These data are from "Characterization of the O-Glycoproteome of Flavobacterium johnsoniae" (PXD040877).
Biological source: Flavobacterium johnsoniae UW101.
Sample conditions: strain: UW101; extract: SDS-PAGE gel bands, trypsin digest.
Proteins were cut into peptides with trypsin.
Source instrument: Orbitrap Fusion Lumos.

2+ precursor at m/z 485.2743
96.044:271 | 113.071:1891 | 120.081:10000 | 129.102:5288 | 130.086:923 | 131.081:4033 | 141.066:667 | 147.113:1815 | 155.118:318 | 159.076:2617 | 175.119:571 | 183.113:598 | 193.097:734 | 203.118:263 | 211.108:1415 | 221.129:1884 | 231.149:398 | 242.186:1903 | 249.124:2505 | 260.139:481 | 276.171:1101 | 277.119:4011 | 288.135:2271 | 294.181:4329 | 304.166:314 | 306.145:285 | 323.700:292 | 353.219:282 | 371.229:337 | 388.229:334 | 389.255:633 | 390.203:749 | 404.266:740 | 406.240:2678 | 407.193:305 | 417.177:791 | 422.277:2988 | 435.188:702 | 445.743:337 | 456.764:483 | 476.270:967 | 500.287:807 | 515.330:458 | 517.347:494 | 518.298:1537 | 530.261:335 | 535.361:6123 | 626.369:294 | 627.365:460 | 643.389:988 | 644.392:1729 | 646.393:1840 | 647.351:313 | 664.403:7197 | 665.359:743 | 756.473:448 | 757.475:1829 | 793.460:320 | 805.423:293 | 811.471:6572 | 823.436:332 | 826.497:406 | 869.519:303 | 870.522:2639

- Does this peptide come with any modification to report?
  No, none to report.

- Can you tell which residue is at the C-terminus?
  That is lysine (K).

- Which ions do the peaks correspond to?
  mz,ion
147.113,y1
294.181,y2
422.277,y3
535.361,y4
664.403,y5
811.471,y6
406.240,y6^2
456.764,y7^2
159.076,b2
306.145,b3
435.188,b4
823.436,b7
129.102,y1-H2O
130.086,y1-NH3
276.171,y2-H2O
404.266,y3-H2O
517.347,y4-H2O
646.393,y5-H2O
323.700,y5-H2O^2
793.460,y6-H2O
141.066,b2-H2O
288.135,b3-H2O
417.177,b4-H2O
530.261,b5-H2O
805.423,b7-H2O
131.081,a2
407.193,a4
476.270,precursor-H2O^2
221.129,internal TF-CO
242.186,internal IK
249.124,internal TF
277.119,internal FE
353.219,internal EIK-H2O
371.229,internal EIK
389.255,internal IKF
390.203,internal FEI
518.298,internal FEIK
120.081,imm. F

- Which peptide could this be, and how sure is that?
  GTFEIKFK, firm

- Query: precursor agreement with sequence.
  Compared with the calculated m/z (485.2738), the error amounts to +1.0 ppm.

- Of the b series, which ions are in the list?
  b2, b3, b4 and b7.